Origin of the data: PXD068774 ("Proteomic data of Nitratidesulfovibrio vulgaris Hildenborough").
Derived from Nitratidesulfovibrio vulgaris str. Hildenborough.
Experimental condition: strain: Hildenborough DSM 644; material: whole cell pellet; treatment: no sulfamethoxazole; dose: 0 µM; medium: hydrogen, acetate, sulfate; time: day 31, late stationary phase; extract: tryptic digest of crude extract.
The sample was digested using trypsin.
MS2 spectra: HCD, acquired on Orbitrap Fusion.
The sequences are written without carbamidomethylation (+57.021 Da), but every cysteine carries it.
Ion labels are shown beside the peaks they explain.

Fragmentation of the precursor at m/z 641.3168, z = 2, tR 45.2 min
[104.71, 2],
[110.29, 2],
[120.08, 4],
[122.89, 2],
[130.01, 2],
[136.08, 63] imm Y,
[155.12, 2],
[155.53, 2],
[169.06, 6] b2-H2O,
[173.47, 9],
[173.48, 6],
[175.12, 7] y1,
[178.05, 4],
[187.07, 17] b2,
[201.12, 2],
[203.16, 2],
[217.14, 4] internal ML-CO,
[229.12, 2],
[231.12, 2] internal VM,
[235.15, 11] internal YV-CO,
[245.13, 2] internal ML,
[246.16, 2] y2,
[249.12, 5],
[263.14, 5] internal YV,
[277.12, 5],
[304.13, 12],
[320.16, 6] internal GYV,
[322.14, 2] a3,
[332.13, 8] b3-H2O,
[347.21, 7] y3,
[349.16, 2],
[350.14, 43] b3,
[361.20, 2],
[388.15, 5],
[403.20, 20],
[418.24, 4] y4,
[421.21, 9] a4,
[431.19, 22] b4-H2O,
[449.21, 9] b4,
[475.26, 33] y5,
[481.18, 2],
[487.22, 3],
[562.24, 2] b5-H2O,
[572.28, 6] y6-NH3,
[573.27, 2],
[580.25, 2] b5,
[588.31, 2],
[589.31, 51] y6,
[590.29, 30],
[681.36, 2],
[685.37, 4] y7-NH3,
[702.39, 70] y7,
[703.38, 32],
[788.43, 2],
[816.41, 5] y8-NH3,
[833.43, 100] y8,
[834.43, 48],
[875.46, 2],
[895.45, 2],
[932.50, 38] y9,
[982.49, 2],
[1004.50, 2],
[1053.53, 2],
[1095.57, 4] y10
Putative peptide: EGYVMLNGATAR (confidence 99%)
Modified residues: none; Elemental formula: C54H88N16O18S; Precursor error: +0.6 ppm; Share of listed intensity explained: 71%; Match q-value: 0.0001; Source protein: Menaquinone reductase, molybdopterin-binding-like subunit (qrcB, Q72E84); Residues whose order the peaks leave open: E1-G2